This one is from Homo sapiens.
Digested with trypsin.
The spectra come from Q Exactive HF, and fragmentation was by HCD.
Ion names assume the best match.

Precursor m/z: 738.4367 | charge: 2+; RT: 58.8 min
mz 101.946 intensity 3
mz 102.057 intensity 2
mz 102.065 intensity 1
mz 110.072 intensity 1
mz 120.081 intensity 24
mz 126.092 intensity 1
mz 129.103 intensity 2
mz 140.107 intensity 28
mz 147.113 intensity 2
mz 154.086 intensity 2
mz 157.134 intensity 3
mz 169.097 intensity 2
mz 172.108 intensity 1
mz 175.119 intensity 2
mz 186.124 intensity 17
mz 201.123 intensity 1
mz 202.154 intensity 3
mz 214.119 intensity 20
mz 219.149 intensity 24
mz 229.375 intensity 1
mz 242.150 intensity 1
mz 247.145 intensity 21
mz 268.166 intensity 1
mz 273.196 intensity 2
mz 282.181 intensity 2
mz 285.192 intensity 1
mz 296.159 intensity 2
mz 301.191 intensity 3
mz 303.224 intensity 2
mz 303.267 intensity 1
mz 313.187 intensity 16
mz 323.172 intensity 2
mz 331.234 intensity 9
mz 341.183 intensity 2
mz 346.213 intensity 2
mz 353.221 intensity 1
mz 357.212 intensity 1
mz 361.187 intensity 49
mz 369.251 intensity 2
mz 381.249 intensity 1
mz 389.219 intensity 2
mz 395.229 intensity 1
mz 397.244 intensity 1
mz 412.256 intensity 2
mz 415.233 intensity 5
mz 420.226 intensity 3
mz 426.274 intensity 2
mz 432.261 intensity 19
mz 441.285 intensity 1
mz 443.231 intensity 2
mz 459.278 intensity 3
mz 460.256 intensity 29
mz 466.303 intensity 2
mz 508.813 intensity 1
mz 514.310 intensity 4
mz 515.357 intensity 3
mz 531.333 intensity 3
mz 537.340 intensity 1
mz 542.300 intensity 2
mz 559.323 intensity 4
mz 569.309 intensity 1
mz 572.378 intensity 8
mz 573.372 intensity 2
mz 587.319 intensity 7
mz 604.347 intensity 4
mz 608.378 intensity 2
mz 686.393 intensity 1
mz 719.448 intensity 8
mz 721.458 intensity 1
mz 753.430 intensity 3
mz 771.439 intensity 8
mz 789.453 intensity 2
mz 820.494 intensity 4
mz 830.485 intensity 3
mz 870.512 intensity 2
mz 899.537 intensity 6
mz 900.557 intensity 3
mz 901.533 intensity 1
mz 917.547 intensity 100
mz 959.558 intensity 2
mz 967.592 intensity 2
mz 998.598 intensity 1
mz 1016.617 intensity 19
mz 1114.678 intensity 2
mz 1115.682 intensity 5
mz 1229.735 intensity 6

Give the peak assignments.
ion	m/z
y7	917.547
b3	361.187
b4	460.256
imm. F	120.081
a2	219.149
b2	247.145
internal VN	214.119
a4	432.261
y8	1016.617
internal VN-CO	186.124
internal VNV	313.187
y2	331.234
y4	572.378
y5	719.448
internal PTFGK[Propionyl]K[Propionyl]	771.439
internal PTFGK[Propionyl]	587.319
y7-H2O	899.537
y10	1229.735
y9	1115.682
y6	820.494
b5	559.323
y7++	459.278
a5	531.333
y3	515.357
internal VNVV	412.256
internal GK[Propionyl]K[Propionyl]	426.274
y1-H2O	129.103
internal K[Propionyl]K[Propionyl]	369.251
b5-NH3	542.300
internal FGK[Propionyl]	389.219
b4-NH3	443.231
y1	147.113
y8-H2O	998.598
y8++	508.813
internal GK[Propionyl]	242.150
internal VVPT	397.244

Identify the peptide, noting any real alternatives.
FVNVVPTFGK[Propionyl]K[Propionyl]K (prob. 90%)

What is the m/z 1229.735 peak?
The ion observed at m/z 1229.735 is y10. It represents the last 10 residues (NVVPTFGKKK), charge 1+.

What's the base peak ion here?
m/z 917.547 corresponds to y7, i.e. the last 7 residues (PTFGKKK), charge 1+.